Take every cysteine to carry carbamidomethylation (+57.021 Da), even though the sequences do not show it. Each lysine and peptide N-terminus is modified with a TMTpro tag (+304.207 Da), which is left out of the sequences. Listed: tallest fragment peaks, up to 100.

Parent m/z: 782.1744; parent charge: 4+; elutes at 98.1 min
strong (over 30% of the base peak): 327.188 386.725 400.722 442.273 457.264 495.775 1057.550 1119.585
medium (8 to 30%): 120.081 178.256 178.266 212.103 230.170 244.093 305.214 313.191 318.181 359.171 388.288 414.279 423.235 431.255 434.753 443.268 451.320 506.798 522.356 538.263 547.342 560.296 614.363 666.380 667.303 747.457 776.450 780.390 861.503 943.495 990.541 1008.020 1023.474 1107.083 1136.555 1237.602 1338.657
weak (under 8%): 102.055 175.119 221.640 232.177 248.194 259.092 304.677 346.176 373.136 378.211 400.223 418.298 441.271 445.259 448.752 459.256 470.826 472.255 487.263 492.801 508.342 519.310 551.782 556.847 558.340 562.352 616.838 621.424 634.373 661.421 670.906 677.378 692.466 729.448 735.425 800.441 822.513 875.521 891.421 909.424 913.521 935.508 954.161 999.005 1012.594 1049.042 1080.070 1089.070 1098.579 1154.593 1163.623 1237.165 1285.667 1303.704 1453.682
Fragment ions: 400.722 = b4++; 442.273 = b1+; 327.188 = b3++; 457.264 = b5++; 1057.550 = y15++; 1023.474 = y8+; 414.279 = a1+; 506.798 = b6++; 1107.083 = y16++; 212.103 = int PN; 423.235 = y3+; 359.171 = int PNF; 1008.020 = y14++; 780.390 = y6+; 318.181 = b3-H2O++; 244.093 = int NE; 943.495 = y13++; 1136.555 = y9+; 305.214 = intact tag; 538.263 = y4+; 667.303 = y5+; 1237.602 = y10+; 1338.657 = y11+; 120.081 = immonium F; 776.450 = int VEKD; 909.424 = y7+; 1453.682 = y12+; 1163.623 = y17++; 472.255 = int PNFL; 800.441 = b4+; 448.752 = b5-NH3++; 175.119 = y1+; 913.521 = b5+; 677.378 = int EKD; 891.421 = y7-H2O+; 935.508 = b19+++; 441.271 = int LVVE; 1098.579 = y16-NH3++; 562.352 = int EK; 661.421 = int VEK; 558.340 = b9+++; 999.005 = y14-H2O++; 102.055 = immonium E; 1049.042 = y15-NH3++; 1285.667 = y19-NH3++; 221.640 = b1++; 1012.594 = b6+; 1237.165 = y18++
Hits:
- HPNFLVVEKDTTINEIEDTFR, probability 99%
Theoretical neutral mass: 3124.6690 Da
Precursor error: -0.2 ppm
Bonds covered: 19 of 20
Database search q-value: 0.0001
Species: Mus musculus
Order taken from the database: P2-N3

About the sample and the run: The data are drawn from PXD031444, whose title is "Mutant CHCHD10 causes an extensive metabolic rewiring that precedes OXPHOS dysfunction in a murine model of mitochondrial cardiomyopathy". The sample material stems from Mus musculus. Sample details: material: heart. Digest: trypsin. How were the spectra acquired? On Orbitrap Fusion Lumos, using HCD.